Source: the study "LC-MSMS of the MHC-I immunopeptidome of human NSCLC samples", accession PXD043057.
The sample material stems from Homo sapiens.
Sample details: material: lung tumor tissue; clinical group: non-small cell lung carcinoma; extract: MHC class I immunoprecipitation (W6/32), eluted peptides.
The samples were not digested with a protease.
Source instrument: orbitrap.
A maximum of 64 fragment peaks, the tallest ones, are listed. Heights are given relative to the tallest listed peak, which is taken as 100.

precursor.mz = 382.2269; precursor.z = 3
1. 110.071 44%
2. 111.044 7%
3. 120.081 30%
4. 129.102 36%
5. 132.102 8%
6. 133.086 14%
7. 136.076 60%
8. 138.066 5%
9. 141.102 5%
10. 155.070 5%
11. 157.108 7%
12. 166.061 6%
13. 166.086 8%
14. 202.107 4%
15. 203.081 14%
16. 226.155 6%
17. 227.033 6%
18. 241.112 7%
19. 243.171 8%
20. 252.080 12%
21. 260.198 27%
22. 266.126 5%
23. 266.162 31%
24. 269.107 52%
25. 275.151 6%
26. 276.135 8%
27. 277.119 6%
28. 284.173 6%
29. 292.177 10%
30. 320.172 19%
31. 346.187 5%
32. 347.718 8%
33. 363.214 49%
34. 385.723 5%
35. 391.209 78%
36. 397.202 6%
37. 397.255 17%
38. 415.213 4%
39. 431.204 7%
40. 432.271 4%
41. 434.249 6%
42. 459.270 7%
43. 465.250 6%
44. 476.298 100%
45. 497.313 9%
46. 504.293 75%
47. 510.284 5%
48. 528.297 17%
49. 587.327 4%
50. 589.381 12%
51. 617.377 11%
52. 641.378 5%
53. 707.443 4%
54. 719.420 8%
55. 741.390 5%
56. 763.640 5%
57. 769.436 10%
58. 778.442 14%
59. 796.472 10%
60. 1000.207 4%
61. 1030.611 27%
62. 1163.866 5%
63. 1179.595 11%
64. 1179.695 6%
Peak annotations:
immonium H	110.071
y1	132.102
immonium Y	136.076
MH-CO internal	241.112
y2-NH3	243.171
y2	260.198
HK internal	266.162
MH internal	269.107
a2	292.177
b2	320.172
a3	363.214
b3	391.209
MHK internal	397.202
y3	397.255
a4	476.298
b4	504.293
y4-H2O	510.284
y4	528.297
a5	589.381
b5	617.377
y5	641.378
Putative peptide: RYALIMHKL, 0.99
PTMs: none | Elemental formula: C53H89N15O11S | Precursor mass error: +0.2 ppm | Order not fixed by the main ion series: R1-Y2